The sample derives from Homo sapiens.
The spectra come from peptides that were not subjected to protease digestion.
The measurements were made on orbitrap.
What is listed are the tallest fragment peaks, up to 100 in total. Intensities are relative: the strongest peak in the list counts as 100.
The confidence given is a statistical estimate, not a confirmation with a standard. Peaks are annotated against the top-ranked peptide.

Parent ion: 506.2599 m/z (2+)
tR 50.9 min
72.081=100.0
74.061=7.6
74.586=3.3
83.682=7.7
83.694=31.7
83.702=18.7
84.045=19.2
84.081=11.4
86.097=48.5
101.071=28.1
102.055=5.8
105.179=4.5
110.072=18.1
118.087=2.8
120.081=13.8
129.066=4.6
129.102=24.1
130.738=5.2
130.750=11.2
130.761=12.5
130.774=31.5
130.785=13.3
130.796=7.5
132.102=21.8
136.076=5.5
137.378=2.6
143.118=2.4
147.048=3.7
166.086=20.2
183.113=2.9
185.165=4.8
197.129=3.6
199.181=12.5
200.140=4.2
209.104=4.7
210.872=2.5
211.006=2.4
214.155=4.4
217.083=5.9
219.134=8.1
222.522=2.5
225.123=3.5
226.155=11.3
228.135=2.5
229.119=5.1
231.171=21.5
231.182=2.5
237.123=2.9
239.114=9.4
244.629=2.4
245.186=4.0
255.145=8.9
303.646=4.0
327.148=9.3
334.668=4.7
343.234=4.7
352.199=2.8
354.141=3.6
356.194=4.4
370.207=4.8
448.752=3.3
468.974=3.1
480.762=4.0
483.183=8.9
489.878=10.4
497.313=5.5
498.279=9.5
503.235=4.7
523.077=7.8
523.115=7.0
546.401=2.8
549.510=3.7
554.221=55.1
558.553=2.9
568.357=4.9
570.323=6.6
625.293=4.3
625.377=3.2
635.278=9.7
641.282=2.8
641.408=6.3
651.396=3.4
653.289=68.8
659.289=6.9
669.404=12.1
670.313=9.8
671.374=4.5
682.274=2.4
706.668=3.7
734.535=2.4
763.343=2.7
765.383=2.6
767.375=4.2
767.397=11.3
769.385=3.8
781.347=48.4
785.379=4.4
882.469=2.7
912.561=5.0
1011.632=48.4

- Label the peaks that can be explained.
  132.10 -> y1, 231.17 -> y2, 239.11 -> b2, 354.14 -> b3, 483.18 -> b4, 554.22 -> b5, 653.29 -> b6, 327.15 -> b6++, 781.35 -> b7, 635.28 -> b6-H2O, 763.34 -> b7-H2O, 74.06 -> a1, 625.29 -> a6, 200.14 -> int. VQ-CO, 228.14 -> int. VQ, 72.08 -> imm(V), 84.05 -> imm(E-H2O), 86.10 -> imm(L/I), 101.07 -> imm(Q), 102.06 -> imm(E), 110.07 -> imm(H)

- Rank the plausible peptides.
  THDEAVQVL
Estimated confidence: near certain, 99%